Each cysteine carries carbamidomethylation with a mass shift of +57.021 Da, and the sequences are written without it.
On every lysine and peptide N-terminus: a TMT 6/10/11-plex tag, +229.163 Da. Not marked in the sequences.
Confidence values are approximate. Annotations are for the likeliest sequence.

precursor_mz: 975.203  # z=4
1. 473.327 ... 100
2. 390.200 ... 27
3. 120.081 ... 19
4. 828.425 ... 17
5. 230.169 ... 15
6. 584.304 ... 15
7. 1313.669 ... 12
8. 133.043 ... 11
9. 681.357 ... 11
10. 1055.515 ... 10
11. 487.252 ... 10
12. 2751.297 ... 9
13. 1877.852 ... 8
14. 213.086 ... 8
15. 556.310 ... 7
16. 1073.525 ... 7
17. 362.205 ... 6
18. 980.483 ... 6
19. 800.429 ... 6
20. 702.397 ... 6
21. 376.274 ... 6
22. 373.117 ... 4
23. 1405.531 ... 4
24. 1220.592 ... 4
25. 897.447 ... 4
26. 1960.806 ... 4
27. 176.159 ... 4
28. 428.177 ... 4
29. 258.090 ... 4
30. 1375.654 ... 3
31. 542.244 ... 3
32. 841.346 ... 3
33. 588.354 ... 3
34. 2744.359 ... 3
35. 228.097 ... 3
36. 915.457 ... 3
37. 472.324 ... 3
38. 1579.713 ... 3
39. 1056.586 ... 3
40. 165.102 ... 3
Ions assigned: 376.274 = y1 +K, 473.327 = y2 +P, 588.354 = y3 +D, 702.397 = y4 +N, 1056.586 = y8, 1313.669 = y10 +PC, 390.200 = b1 +C, 487.252 = b2 +P, 584.304 = b3 +P, 681.357 = b4 +P, 828.425 = b5 +F, 915.457 = b6 +S, 1073.525 = b8 +TG, 1220.592 = b9 +F, 897.447 = b6-H2O, 1055.515 = b8-H2O, 362.205 = a1, 556.310 = a3, 800.429 = a5, 213.086 = int. PD, 258.090 = int. CP, 373.117 = int. CPD, 428.177 = int. PSDQ, 120.081 = imm. F, 133.043 = imm. C(cam), 230.169 = whole tag
Top candidate: CPPPFSTGFCPDITDVPSDQVPCGPSINDPK + a calcium ion in place of two protons (+37.947 Da) (site open)
Estimated probability: 40%
Neutral mass: 3896.783 Da

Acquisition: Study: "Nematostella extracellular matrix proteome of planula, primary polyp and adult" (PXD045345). The origin of the sample is Nematostella vectensis. Sample details: material: decellularized mesoglea (extracellular matrix). The protease here was trypsin. The instrument used was Q Exactive.